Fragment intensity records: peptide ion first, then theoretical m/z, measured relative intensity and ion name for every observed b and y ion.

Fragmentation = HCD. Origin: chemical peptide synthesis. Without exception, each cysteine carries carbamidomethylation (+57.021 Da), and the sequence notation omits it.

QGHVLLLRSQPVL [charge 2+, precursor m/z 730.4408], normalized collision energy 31
231.170   45 y2 / 323.146   483 b3 / 328.223   471 y3 / 422.215   292 b4 / 502.804   45 b9²⁺ / 535.299   135 b5
566.833   258 b10²⁺ / 615.359   112 b11²⁺ / 637.901   415 y11²⁺ / 648.383   112 b6 / 664.893   236 b12²⁺ / 666.411   34 y12²⁺
699.415   236 y6 / 761.467   34 b7 / 812.499   348 y7 / 917.568   34 b8 / 925.583   483 y8 / 1004.600   34 b9
1038.667   999 y9 / 1132.659   258 b10 / 1137.735   449 y10 / 1274.794   90 y11

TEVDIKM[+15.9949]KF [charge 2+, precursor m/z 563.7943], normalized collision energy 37
166.086   130 y1 / 231.098   999 b2 / 294.181   100 y2 / 330.166   40 b3 / 341.701   50 y5²⁺ / 399.215   40 y6²⁺
441.217   170 y3 / 445.193   90 b4 / 448.749   70 y7²⁺ / 481.255   20 b8²⁺ / 513.270   20 y8²⁺ / 569.312   180 y4
682.396   110 y5 / 797.423   140 y6 / 896.491   110 y7

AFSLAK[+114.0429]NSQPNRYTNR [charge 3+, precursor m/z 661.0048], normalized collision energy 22
219.113   160 b2 / 306.145   120 b3 / 419.229   30 b4 / 460.738   130 y7²⁺ / 490.266   30 b5 / 524.768   40 y8²⁺
568.284   70 y9²⁺ / 625.305   210 y10²⁺ / 732.404   40 b6 / 746.374   370 y11²⁺ / 781.893   649 y12²⁺ / 838.435   300 y13²⁺
846.447   20 b7 / 881.951   999 y14²⁺ / 933.479   10 b8 / 1061.537   20 b9

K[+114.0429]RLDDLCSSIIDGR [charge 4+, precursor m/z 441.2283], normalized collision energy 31
175.119   70 y1 / 230.629   80 y4²⁺ / 232.140   759 y2 / 287.171   10 y5²⁺ / 347.167   639 y3 / 371.696   210 b5²⁺
399.246   10 b2 / 428.238   250 b6²⁺ / 460.251   999 y4 / 508.253   130 b7²⁺ / 551.769   40 b8²⁺ / 573.336   290 y5
595.285   30 b9²⁺ / 627.357   30 b4 / 660.367   110 y6 / 742.384   240 b5 / 747.400   80 y7 / 855.468   270 b6
1015.499   20 b7 / 1189.563   10 b9

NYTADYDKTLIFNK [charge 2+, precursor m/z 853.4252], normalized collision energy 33
147.113   230 y1 / 261.156   729 y2 / 408.224   999 y3 / 521.308   420 y4 / 628.830   40 y10²⁺ / 634.392   220 y5
664.348   80 y11²⁺ / 714.872   40 y12²⁺ / 735.440   310 y6 / 796.404   60 y13²⁺ / 971.411   40 b8 / 978.562   70 y8
1072.458   30 b9 / 1185.542   80 b10 / 1256.652   110 y10 / 1298.626   40 b11 / 1327.689   40 y11

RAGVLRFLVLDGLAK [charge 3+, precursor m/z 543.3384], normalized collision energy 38
147.113   400 y1 / 218.150   330 y2 / 327.214   80 b6²⁺ / 331.234   20 y3 / 384.235   40 b4 / 388.255   140 y4
400.748   20 b7²⁺ / 457.290   50 b8²⁺ / 497.319   20 b5 / 503.282   20 y5 / 506.824   140 b9²⁺ / 563.366   100 b10²⁺
616.366   30 y6 / 620.880   859 b11²⁺ / 649.391   999 b12²⁺ / 705.933   430 b13²⁺ / 715.435   30 y7 / 736.453   10 y14²⁺
741.451   170 b14²⁺ / 1297.774   10 b12

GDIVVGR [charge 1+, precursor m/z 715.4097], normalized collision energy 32
175.119   200 y1 / 232.140   60 y2 / 286.140   340 b3 / 331.209   40 y3 / 385.208   300 b4 / 430.277   40 y4
484.277   80 b5 / 543.361   999 y5

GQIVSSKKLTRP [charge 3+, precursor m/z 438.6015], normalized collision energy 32
116.071   210 y1 / 186.087   719 b2 / 272.172   40 y2 / 299.171   70 b3 / 307.703   40 y5²⁺ / 371.750   110 y6²⁺
373.219   170 y3 / 415.266   200 y7²⁺ / 458.782   909 y8²⁺ / 486.303   370 y4 / 508.317   999 y9²⁺ / 564.859   789 y10²⁺
614.398   410 y5 / 742.493   70 y6 / 829.525   100 y7 / 916.557   340 y8 / 1015.626   20 y9

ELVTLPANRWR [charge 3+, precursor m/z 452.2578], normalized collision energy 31
175.119   60 y1 / 243.134   70 b2 / 351.693   20 y5²⁺ / 361.198   20 y2 / 400.220   679 y6²⁺ / 456.762   290 y7²⁺
507.286   999 y8²⁺ / 556.820   599 y9²⁺ / 613.362   40 y10²⁺ / 799.432   70 y6

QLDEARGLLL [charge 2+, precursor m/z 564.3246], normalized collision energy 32
132.102   350 y1 / 242.150   90 b2 / 245.186   270 y2 / 357.177   20 b3 / 442.235   60 b8²⁺ / 498.777   110 b9²⁺
571.393   80 y5 / 642.430   250 y6 / 770.379   20 b7 / 771.472   250 y7 / 883.463   130 b8 / 886.499   999 y8
996.547   60 b9 / 999.583   140 y9

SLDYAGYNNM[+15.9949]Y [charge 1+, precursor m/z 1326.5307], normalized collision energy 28
201.123   40 b2 / 316.150   370 b3 / 329.117   799 y2 / 443.159   749 y3 / 479.214   170 b4 / 550.251   360 b5
557.202   999 y4 / 607.272   440 b6 / 720.266   400 y5 / 770.336   410 b7 / 777.287   709 y6 / 848.324   559 y7
884.378   290 b8 / 998.421   260 b9 / 1011.388   240 y8 / 1126.415   80 y9 / 1145.457   300 b10

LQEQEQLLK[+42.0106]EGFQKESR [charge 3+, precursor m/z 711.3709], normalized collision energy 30
175.119   70 y1 / 242.150   689 b2 / 262.151   110 y2 / 371.193   170 b3 / 391.194   110 y3 / 426.222   70 y7²⁺
490.743   80 y8²⁺ / 499.251   30 b4 / 519.289   120 y4 / 575.796   240 y9²⁺ / 628.294   80 b5 / 632.338   240 y10²⁺
647.347   310 y5 / 688.880   210 y11²⁺ / 752.910   210 y12²⁺ / 794.416   60 y6 / 817.431   400 y13²⁺ / 851.437   340 y7
869.436   20 b7 / 881.460   330 y14²⁺ / 945.981   999 y15²⁺ / 980.480   290 y8 / 982.520   30 b8 / 1010.011   100 y16²⁺
1150.585   260 y9 / 1263.669   170 y10 / 1376.753   60 y11

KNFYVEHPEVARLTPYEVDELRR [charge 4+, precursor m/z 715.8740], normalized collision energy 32
175.119   999 y1 / 222.656   148 y3²⁺ / 243.145   185 b2 / 287.177   407 y4²⁺ / 390.214   111 b3 / 394.225   259 y6²⁺
508.253   74 b8²⁺ / 553.277   37 b4 / 572.985   148 y14³⁺ / 573.347   185 y4 / 588.804   111 y9²⁺ / 648.350   555 y16³⁺
652.345   74 b5 / 688.374   222 y5 / 694.036   629 y17³⁺ / 737.050   518 y18³⁺ / 770.073   629 y19³⁺ / 781.388   37 b6
824.427   555 y20³⁺ / 873.450   555 y21³⁺ / 911.465   481 y22³⁺ / 916.485   74 y7 / 918.447   74 b7 / 923.495   74 y15²⁺
972.021   518 y16²⁺ / 1040.550   111 y17²⁺ / 1105.072   111 y18²⁺ / 1154.606   74 y19²⁺

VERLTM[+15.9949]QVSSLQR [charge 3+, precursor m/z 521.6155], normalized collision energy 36
175.119   110 y1 / 229.118   30 b2 / 303.178   50 y2 / 373.697   50 b6²⁺ / 385.219   60 b3 / 416.262   70 y3
437.726   40 b7²⁺ / 498.303   30 b4 / 503.294   180 y4 / 590.326   999 y5 / 599.351   120 b5 / 667.864   20 y11²⁺
689.394   160 y6 / 732.385   20 y12²⁺ / 746.387   180 b6 / 817.453   80 y7 / 874.445   160 b7